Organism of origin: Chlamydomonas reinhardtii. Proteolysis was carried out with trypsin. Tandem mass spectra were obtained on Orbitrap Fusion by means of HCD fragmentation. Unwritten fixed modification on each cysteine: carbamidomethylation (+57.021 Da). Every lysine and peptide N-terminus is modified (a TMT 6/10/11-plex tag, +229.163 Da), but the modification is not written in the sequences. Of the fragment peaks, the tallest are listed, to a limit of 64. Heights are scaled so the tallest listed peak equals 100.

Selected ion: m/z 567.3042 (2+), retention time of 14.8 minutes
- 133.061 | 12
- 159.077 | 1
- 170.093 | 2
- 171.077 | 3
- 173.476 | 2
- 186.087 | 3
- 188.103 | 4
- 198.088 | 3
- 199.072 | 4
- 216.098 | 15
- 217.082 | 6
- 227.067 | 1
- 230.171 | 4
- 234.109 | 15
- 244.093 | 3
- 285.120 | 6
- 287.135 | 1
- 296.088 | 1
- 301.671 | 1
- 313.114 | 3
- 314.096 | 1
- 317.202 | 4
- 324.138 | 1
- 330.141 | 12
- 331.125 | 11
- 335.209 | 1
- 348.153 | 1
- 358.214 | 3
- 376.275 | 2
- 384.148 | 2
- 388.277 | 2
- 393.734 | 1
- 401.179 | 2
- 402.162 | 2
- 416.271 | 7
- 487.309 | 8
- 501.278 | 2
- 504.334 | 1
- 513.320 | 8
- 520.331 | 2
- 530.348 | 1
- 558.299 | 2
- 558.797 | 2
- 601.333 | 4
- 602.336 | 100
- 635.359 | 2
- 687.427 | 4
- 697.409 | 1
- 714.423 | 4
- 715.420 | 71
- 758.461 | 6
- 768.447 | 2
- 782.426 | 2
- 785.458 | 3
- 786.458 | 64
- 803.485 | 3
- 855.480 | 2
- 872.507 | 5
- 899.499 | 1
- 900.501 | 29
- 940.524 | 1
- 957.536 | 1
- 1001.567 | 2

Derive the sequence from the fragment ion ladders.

Precursor record: m/z 567.3042 | charge 2+ | neutral mass 1132.594 Da.

The y series is read from the C-terminus and starts from water plus a proton (19.018):
y1 133.061: +114.043 = N
y2 234.109: +101.048 = T
y3 348.153: +114.044 = N
From the last y ion to the whole peptide (MH+): 785.45 = an unassigned stretch

The b series goes from the N-terminus, and its starting value is a proton (1.007):
b1 317.202: +316.195 = S with the terminal +229.16
b2 416.271: +99.069 = V
b3 487.309: +71.038 = A
b4 602.336: +115.027 = D
b5 715.420: +113.084 = L/I
b6 786.458: +71.038 = A
b7 900.501: +114.043 = N
Gap from the last b ion to MH+ - H2O: 215.09 = a gap, perhaps N + T, or Q + S

SVADLANTN matches; calculated mass 1132.593 Da. Telling L from I takes more than these masses.

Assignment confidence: 0.99
Interpreted peaks:
b4: 602.336
b5: 715.420
b6: 786.458
b7: 900.501
y2: 234.109
y2-18: 216.098
y1: 133.061
y3-18: 330.141
y3-17: 331.125
b3: 487.309
b2: 416.271
y2-17: 217.082
a6: 758.461
a7: 872.507
whole tag: 230.171
a5: 687.427
b1: 317.202
AN internal: 186.087
precursor-17^2+: 558.797
y4-17: 402.162
a2: 388.277
y4-18: 401.179
precursor-18^2+: 558.299
b6-18: 768.447
y3: 348.153
ANT internal: 287.135
b5-18: 697.409